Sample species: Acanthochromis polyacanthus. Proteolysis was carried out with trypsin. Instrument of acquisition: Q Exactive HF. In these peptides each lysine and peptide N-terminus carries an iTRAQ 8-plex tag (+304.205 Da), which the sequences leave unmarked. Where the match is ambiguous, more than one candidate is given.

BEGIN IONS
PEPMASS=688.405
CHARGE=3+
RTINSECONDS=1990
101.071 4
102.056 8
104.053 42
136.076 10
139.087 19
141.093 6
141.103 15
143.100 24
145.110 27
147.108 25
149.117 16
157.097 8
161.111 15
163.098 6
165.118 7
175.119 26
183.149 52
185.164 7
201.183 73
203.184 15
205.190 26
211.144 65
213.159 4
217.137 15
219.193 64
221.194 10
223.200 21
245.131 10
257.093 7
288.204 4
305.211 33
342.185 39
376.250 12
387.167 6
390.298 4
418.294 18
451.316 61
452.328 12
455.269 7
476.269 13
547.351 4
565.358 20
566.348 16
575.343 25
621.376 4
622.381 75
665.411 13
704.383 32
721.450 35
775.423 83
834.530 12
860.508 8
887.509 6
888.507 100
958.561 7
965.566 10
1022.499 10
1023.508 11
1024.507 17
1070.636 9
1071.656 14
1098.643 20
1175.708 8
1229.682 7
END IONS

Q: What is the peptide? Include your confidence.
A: GNVEAIPIMLVGNK (0.90)

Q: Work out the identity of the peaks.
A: imm(E) at 102.06, imm(M) at 104.05, intact tag at 305.21, PIM internal at 342.19, y1+ at 451.32, IPIM internal at 455.27, a3+ at 547.35, y2+ at 565.36, b3+ at 575.34, y3+ at 622.38, b4+ at 704.38, y4+ at 721.45, b5+ at 775.42, y5+ at 834.53, a6+ at 860.51, b6+ at 888.51, y6+ at 965.57, b8+ at 1098.64, y8+ at 1175.71, b9+ at 1229.68